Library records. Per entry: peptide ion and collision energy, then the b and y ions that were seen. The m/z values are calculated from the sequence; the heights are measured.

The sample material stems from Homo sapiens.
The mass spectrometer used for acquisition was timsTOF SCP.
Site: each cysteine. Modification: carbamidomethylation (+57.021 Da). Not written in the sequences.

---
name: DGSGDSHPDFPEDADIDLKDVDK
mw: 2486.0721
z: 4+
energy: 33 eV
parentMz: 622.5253
data:
- [361.2082, 63, "y(3)"]
- [473.2662, 100, "y(8)^2"]
- [476.2351, 37, "y(4)"]
- [604.3301, 31, "y(5)"]
- [623.8117, 87, "y(11)^2"]
- [717.4141, 55, "y(6)"]
- [736.8594, 82, "y(13)^2"]
- [810.3936, 67, "y(14)^2"]
- [832.4411, 52, "y(7)"]
- [868.3068, 63, "b(9)"]
- [1060.5521, 57, "y(9)"]

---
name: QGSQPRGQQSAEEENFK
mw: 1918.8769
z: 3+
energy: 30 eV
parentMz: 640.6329
data:
- [401.1779, 91, "b(4)"]
- [477.2142, 61, "y(8)^2"]
- [484.2389, 73, "b(9)^2"]
- [537.2667, 37, "y(4)"]
- [627.7947, 71, "b(12)^2"]
- [666.3093, 40, "y(5)"]
- [692.3160, 49, "b(13)^2"]
- [711.3533, 53, "b(7)"]
- [760.3604, 63, "y(13)^2"]
- [795.3519, 60, "y(6)"]
- [813.8588, 100, "b(15)^2"]
- [824.3897, 31, "y(14)^2"]
- [866.3890, 54, "y(7)"]
- [867.9057, 67, "y(15)^2"]
- [896.4164, 63, "y(16)^2"]
- [953.4211, 73, "y(8)"]
- [1081.4796, 26, "y(9)"]

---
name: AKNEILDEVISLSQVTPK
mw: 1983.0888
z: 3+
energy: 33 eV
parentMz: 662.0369
data:
- [345.2133, 32, "y(3)"]
- [392.7136, 80, "b(7)^2"]
- [443.2249, 29, "b(4)"]
- [444.2816, 28, "y(4)"]
- [457.2349, 59, "b(8)^2"]
- [506.7691, 48, "b(9)^2"]
- [556.3090, 100, "b(5)"]
- [572.3402, 51, "y(5)"]
- [658.3588, 11, "y(12)^2"]
- [659.3723, 40, "y(6)"]
- [663.3692, 52, "b(12)^2"]
- [669.3930, 30, "b(6)"]
- [772.4564, 44, "y(7)"]
- [784.4199, 24, "b(7)"]
- [859.4883, 41, "y(8)"]
- [913.4625, 36, "b(8)"]
- [972.5724, 30, "y(9)"]
- [1012.5309, 49, "b(9)"]
- [1125.6150, 17, "b(10)"]

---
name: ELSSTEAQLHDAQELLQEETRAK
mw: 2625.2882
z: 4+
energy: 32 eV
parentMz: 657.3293
data:
- [243.1339, 78, "b(2)"]
- [330.1660, 49, "b(3)"]
- [367.1956, 63, "y(6)^2"]
- [431.2249, 38, "y(7)^2"]
- [475.2987, 86, "y(4)"]
- [487.7669, 63, "y(8)^2"]
- [604.3413, 64, "y(5)"]
- [606.2806, 50, "b(11)^2"]
- [608.8303, 40, "y(10)^2"]
- [672.8595, 77, "y(11)^2"]
- [708.3781, 6, "y(12)^2"]
- [733.3839, 69, "y(6)"]
- [765.8915, 100, "y(13)^2"]
- [770.3497, 41, "b(14)^2"]
- [826.8917, 60, "b(15)^2"]
- [834.4210, 47, "y(14)^2"]
- [861.4424, 65, "y(7)"]
- [890.9630, 59, "y(15)^2"]
- [954.9923, 70, "y(16)^2"]
- [974.5266, 39, "y(8)"]
- [990.5109, 68, "y(17)^2"]
- [1087.6106, 45, "y(9)"]

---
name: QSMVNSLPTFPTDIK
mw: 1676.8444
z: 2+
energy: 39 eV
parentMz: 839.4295
data:
- [347.1384, 71, "b(3)"]
- [446.2068, 100, "b(4)"]
- [560.2497, 46, "b(5)"]
- [573.3243, 64, "y(5)"]
- [647.2817, 49, "b(6)"]
- [720.3926, 55, "y(6)"]
- [760.3658, 72, "b(7)"]
- [821.4404, 73, "y(7)"]
- [918.4931, 60, "y(8)"]
- [1118.6093, 17, "y(10)"]

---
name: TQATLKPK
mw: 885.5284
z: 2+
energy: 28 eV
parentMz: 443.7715
data:
- [230.1135, 53, "b(2)"]
- [244.1656, 100, "y(2)"]
- [301.1506, 81, "b(3)"]
- [372.2605, 49, "y(3)"]
- [402.1983, 45, "b(4)"]
- [485.3446, 41, "y(4)"]
- [586.3923, 29, "y(5)"]
- [657.4294, 87, "y(6)"]
- [740.4301, 53, "b(7)"]
- [785.4880, 55, "y(7)"]

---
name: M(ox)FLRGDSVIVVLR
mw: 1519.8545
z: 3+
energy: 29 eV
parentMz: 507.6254
data:
- [288.2030, 31, "y(2)"]
- [387.2714, 35, "y(3)"]
- [408.1952, 29, "b(3)"]
- [412.1920, 45, "b(7)^2"]
- [461.7262, 51, "b(8)^2"]
- [486.3398, 100, "y(4)"]
- [564.2963, 12, "b(4)"]
- [599.4239, 42, "y(5)"]
- [613.8826, 47, "y(11)^2"]
- [687.4168, 39, "y(12)^2"]
- [698.4923, 28, "y(6)"]
- [736.3447, 46, "b(6)"]
- [785.5244, 16, "y(7)"]
- [823.3767, 25, "b(7)"]
- [900.5513, 33, "y(8)"]
- [922.4451, 27, "b(8)"]
- [957.5728, 41, "y(9)"]
- [1035.5292, 45, "b(9)"]